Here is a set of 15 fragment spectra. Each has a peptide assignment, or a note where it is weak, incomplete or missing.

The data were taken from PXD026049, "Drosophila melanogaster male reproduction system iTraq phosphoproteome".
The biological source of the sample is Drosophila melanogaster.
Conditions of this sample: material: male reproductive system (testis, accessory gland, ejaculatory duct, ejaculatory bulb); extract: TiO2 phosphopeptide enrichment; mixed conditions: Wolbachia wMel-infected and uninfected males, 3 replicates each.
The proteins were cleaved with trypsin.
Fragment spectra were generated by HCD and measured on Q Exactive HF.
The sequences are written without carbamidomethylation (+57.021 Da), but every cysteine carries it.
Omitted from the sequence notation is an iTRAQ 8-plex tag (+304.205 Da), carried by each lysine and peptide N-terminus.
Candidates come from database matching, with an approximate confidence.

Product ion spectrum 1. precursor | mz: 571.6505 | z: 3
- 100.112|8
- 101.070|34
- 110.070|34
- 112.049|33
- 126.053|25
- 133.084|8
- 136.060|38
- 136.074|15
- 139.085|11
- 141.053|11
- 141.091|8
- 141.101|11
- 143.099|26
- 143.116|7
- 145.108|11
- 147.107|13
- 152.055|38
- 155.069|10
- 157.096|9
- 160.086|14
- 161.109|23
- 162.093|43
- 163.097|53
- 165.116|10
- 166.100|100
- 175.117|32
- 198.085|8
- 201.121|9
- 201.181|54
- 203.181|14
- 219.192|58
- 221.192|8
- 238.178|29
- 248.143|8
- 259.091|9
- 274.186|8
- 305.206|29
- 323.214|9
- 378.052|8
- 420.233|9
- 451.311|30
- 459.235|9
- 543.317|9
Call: none found

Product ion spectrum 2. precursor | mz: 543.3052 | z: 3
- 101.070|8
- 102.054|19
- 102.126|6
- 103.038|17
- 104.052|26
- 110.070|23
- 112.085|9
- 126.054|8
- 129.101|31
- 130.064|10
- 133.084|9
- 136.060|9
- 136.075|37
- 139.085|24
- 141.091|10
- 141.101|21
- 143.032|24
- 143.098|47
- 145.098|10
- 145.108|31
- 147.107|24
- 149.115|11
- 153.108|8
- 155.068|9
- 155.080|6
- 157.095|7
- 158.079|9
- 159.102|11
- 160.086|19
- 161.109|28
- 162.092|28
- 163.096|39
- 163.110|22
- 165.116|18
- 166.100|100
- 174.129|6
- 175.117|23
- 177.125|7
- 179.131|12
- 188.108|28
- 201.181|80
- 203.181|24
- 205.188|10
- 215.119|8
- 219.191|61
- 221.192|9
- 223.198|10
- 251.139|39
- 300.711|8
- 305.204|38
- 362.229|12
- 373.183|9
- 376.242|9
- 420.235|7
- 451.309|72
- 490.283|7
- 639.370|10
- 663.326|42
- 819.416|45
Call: unassigned

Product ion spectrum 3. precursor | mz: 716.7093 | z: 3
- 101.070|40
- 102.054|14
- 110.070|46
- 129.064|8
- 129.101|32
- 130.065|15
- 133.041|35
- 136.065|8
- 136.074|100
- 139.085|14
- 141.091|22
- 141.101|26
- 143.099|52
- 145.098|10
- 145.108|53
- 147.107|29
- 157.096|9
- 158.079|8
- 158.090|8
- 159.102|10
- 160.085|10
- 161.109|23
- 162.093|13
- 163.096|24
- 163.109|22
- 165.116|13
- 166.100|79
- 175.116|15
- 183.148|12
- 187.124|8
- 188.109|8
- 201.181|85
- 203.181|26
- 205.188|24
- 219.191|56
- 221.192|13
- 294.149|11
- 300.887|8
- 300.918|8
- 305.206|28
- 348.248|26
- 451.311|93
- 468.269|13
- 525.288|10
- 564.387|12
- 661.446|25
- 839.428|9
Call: YGWQCAGVTCPIK [tentative, 60%]
Interpreted peaks: y1+ (451.311), y3+ (661.446), b1+ (468.269), b2+ (525.288), b4+ (839.428), immonium Q (101.070), immonium C(cam) (133.041), immonium Y (136.074), tag ion (305.206)

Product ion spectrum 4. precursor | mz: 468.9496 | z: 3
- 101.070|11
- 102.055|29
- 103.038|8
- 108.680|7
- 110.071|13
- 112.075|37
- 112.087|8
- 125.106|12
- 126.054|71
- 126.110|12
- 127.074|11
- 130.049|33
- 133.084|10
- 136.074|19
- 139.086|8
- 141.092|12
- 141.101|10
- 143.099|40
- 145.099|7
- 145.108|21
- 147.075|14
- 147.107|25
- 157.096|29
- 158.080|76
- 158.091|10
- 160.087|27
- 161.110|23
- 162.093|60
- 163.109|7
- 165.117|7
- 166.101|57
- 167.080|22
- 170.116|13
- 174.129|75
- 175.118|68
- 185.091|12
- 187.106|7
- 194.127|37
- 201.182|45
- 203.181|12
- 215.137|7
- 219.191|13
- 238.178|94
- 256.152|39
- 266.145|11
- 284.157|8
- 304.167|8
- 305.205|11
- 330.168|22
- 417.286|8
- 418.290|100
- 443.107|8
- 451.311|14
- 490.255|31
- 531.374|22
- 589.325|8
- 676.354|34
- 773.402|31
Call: LITPSVLSDR [tentative, 50%]; or LITPSVVSER [tentative, 40%]
More than one peptide fits the precursor and some of the fragments.
Interpreted peaks (first sequence): y1+ (175.118), y4+ (490.255), y5+ (589.325), y6+ (676.354), y7+ (773.402), b1+ (418.290), b2+ (531.374), y1-NH3+ (158.091), y6-NH3++ (330.168), internal PSV-H2O (266.145), internal PSV (284.157), immonium R-NH3 (112.087)

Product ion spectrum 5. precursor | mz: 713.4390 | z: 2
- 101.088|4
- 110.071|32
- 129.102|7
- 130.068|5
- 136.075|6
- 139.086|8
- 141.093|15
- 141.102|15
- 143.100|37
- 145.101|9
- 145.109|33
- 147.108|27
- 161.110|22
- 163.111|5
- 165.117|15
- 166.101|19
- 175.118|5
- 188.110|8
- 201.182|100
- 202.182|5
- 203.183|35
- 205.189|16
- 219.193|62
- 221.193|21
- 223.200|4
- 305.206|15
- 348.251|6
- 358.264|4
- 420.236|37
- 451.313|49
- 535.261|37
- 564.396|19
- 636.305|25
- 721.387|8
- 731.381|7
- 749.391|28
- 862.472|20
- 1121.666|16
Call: DDTLLLK [fairly confident, 90%]
Calculated mass: 1424.8700 Da
Backbone bonds with an ion: 6 of 6
Taxon: Drosophila melanogaster
Interpreted peaks: y1+ (451.313), y2+ (564.396), b1+ (420.236), b2+ (535.261), b3+ (636.305), b4+ (749.391), b5+ (862.472), b4-H2O+ (731.381)

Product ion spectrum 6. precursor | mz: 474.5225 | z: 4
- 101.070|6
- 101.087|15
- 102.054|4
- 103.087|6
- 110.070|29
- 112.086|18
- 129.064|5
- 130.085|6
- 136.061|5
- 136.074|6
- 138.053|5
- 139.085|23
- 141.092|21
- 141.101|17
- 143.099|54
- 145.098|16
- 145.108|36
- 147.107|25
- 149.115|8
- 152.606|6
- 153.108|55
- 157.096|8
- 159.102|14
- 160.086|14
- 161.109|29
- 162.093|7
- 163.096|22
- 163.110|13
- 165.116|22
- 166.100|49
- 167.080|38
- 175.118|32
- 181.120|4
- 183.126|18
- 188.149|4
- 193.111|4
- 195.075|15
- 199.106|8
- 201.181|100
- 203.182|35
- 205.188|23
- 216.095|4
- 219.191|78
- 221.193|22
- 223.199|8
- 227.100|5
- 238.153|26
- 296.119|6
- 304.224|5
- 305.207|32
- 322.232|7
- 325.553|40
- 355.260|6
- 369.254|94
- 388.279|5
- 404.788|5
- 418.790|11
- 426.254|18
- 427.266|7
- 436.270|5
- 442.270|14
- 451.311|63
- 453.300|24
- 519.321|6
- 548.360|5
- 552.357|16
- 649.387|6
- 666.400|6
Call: KVS[+79.9663]PENTK [leaning, 75%]
Interpreted peaks: y1+ (451.311), y2+ (552.357), y3+ (666.400), b1++ (369.254), b2++ (418.790), b3-H3PO4++ (453.300), immonium E (102.054), tag ion (305.207)

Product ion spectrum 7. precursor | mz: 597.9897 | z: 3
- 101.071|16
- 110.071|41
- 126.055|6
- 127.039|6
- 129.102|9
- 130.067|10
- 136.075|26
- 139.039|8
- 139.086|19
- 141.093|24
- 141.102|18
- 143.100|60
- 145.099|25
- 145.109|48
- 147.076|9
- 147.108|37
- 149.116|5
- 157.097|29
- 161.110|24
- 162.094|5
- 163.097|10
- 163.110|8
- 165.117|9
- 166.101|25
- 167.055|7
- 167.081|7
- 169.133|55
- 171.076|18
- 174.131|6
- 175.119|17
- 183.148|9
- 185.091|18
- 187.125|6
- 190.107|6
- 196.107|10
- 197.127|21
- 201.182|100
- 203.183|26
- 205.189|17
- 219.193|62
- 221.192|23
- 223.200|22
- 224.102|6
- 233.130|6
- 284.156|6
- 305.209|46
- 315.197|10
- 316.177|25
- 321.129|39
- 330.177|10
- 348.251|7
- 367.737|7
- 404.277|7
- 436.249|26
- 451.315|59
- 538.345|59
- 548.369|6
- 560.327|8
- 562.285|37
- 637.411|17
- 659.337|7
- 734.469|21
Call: MGS[+79.9663]PLTSPVSK [fairly confident, 90%]
Calculated mass: 1790.9463 Da
Backbone bonds with an ion: 5 of 10
Taxon: Drosophila melanogaster
Interpreted peaks: y1+ (451.315), y2+ (538.345), y3+ (637.411), y4+ (734.469), y4++ (367.737), b1+ (436.249), b3-H3PO4+ (562.285), b4-H3PO4+ (659.337), tag ion (305.209)

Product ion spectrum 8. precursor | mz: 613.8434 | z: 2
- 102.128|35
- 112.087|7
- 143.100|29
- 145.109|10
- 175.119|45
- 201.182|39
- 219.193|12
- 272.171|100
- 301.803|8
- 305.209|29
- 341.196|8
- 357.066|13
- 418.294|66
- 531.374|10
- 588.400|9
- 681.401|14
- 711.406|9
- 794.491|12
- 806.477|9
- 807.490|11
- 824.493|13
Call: ILGISS[+79.9663]PR [leaning, 65%]
Interpreted peaks: y1+ (175.119), y2+ (272.171), b1+ (418.294), b2+ (531.374), b3+ (588.400), y3-H3PO4+ (341.196), y7-H3PO4+ (711.406), immonium R-NH3 (112.087), tag ion (305.209)

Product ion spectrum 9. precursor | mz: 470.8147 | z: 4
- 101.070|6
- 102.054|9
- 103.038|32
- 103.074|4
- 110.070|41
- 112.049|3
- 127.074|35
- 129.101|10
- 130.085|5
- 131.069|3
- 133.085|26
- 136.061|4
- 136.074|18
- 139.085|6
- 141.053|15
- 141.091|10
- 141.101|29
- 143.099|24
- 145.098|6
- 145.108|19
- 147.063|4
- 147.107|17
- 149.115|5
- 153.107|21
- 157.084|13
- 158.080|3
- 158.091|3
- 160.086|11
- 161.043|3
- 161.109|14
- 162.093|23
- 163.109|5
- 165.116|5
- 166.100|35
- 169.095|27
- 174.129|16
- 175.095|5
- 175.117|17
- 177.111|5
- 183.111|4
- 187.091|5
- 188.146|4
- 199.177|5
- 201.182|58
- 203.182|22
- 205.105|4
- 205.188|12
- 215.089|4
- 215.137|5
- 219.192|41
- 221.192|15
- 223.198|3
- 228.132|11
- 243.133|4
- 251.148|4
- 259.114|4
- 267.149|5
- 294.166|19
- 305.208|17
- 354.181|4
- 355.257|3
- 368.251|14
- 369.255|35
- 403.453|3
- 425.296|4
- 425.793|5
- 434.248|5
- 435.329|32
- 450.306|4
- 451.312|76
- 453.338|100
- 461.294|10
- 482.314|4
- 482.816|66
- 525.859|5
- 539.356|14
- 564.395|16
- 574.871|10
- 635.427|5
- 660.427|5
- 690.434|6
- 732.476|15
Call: KLNIAPAIK [fairly confident, 90%]
Calculated mass: 1879.2387 Da
Backbone bonds with an ion: 8 of 8
Taxon: Drosophila melanogaster
Interpreted peaks: y1+ (451.312), y2+ (564.395), y3+ (635.427), y4+ (732.476), b1++ (369.255), b2++ (425.793), b3++ (482.816), b4++ (539.356), b5++ (574.871), tag ion (305.208)

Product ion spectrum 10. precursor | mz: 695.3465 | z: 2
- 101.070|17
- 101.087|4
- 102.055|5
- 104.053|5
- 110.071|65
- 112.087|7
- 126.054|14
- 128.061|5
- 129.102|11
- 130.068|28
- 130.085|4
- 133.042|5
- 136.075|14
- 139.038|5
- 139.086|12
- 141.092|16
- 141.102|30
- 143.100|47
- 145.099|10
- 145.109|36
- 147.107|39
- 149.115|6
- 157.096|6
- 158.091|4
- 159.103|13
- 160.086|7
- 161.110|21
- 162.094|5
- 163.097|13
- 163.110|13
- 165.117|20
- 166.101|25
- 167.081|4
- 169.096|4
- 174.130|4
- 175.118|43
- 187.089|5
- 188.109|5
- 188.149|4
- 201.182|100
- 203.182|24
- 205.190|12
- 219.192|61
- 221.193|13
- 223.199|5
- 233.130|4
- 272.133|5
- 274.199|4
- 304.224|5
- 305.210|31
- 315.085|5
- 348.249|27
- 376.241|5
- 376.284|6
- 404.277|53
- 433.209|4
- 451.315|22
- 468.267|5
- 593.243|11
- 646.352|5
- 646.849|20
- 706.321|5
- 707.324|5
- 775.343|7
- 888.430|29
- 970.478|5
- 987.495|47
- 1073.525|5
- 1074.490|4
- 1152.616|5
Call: VIS[+79.9663]LCGSNR [fairly confident, 95%]
Calculated mass: 1388.6790 Da
Backbone bonds with an ion: 5 of 8
Taxon: Drosophila melanogaster
Interpreted peaks: y1+ (175.118), y4+ (433.209), y5+ (593.243), y6+ (706.321), b1+ (404.277), y1-NH3+ (158.091), y2-NH3+ (272.133), y7-H3PO4+ (775.343), y8-H3PO4+ (888.430), a1+ (376.284), prec-H3PO4++ (646.352), immonium R-NH3 (112.087), immonium C(cam) (133.042), tag ion (305.210)

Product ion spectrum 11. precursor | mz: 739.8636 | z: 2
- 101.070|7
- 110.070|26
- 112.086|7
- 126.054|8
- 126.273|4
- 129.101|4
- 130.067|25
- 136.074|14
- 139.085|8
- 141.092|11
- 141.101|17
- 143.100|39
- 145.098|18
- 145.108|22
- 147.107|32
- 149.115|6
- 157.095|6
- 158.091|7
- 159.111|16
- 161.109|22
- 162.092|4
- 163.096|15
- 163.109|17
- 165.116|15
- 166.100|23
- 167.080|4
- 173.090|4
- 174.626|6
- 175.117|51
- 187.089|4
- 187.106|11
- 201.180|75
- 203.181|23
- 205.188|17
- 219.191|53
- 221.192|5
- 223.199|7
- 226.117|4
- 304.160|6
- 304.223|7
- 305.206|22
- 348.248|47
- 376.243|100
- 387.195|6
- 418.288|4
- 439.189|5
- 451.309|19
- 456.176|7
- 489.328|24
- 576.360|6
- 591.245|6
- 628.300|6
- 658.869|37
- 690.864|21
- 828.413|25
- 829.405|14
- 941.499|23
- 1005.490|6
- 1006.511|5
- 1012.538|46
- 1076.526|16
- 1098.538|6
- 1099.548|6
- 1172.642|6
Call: AISLT[+79.9663]ASM[+15.9949]ER [tentative, 45%]; or AISLTAS[+79.9663]M[+15.9949]ER [doubtful, 30%]
These differ only in where the modification sits.
Interpreted peaks (first sequence): y1+ (175.117), y2+ (304.160), b1+ (376.243), b2+ (489.328), b3+ (576.360), b6+ (941.499), y1-NH3+ (158.091), y3-CH4SO+ (387.195), y5-H2O+ (591.245), y9-H3PO4+ (1005.490), a1+ (348.248), prec-H3PO4++ (690.864), immonium R-NH3 (112.086)

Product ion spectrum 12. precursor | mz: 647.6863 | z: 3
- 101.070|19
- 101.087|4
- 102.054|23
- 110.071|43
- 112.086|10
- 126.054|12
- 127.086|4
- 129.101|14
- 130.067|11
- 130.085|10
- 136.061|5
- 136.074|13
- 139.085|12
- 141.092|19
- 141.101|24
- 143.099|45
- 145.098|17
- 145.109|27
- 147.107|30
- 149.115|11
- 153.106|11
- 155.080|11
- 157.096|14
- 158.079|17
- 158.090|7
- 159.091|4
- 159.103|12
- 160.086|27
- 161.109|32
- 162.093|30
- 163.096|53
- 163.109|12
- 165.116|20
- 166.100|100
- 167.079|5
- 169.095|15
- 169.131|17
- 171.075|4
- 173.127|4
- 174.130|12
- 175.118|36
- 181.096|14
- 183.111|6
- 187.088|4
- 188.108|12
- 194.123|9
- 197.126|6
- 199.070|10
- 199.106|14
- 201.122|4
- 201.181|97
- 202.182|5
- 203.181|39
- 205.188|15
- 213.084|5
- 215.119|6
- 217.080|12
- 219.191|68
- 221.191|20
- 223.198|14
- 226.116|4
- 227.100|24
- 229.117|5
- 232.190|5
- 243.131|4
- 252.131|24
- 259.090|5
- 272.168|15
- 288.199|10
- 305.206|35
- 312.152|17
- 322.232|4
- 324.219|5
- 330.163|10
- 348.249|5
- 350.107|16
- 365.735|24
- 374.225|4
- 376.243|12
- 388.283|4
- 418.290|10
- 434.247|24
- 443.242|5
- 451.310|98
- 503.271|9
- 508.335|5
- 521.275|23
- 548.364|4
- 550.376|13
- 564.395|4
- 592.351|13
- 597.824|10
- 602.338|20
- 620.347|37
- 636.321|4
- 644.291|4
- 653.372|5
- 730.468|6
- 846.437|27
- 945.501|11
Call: ESVPEVPAT[+79.9663]PVK [fairly confident, 95%]
Calculated mass: 1940.0481 Da
Backbone bonds with an ion: 8 of 11
Taxon: Drosophila melanogaster
Interpreted peaks: y1+ (451.310), y2+ (550.376), y3++ (324.219), b1+ (434.247), b2+ (521.275), b3+ (620.347), b5+ (846.437), b6+ (945.501), y4-H3PO4+ (730.468), y4-H3PO4++ (365.735), b2-H2O+ (503.271), b3-H2O+ (602.338), a3+ (592.351), immonium E (102.054), tag ion (305.206)

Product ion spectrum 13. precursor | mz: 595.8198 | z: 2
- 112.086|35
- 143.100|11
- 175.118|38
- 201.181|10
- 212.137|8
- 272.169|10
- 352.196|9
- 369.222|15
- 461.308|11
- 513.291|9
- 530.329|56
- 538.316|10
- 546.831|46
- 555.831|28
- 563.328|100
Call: RS[+79.9663]PPPPR [fairly confident, 90%]
Calculated mass: 1189.6276 Da
Backbone bonds with an ion: 5 of 6
Taxon: Drosophila melanogaster
Interpreted peaks: y1+ (175.118), y2+ (272.169), y3+ (369.222), y5+ (563.328), b1+ (461.308), y3-NH3+ (352.196), b2-H3PO4+ (530.329), prec-H3PO4++ (546.831), immonium R-NH3 (112.086)

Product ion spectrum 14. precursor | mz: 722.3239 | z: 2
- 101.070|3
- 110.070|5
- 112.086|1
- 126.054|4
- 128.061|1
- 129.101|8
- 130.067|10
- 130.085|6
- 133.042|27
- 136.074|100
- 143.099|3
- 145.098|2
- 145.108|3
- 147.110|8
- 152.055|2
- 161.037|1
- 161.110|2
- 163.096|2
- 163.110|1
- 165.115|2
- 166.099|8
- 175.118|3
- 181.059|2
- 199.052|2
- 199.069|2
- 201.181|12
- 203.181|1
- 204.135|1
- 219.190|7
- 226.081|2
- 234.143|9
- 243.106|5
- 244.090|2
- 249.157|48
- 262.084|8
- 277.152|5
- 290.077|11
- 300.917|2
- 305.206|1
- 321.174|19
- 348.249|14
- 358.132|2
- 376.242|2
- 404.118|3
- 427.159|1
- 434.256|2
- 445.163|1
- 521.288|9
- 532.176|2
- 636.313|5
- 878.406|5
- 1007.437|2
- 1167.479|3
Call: unassigned

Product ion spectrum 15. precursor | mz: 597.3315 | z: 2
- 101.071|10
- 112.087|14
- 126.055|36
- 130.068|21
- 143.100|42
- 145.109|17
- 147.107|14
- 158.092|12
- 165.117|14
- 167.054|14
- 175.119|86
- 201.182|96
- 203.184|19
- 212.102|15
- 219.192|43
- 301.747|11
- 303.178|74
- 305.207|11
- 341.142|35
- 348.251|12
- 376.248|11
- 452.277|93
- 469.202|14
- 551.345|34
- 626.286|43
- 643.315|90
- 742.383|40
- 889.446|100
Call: FVPNEQR [tentative, 40%]
Interpreted peaks: y1+ (175.119), y2+ (303.178), y5+ (643.315), y6+ (742.383), b1+ (452.277), b2+ (551.345), y1-NH3+ (158.092), y5-NH3+ (626.286), internal PN (212.102), internal PNE (341.142), internal PNEQ (469.202), immonium Q (101.071), immonium R-NH3 (112.087)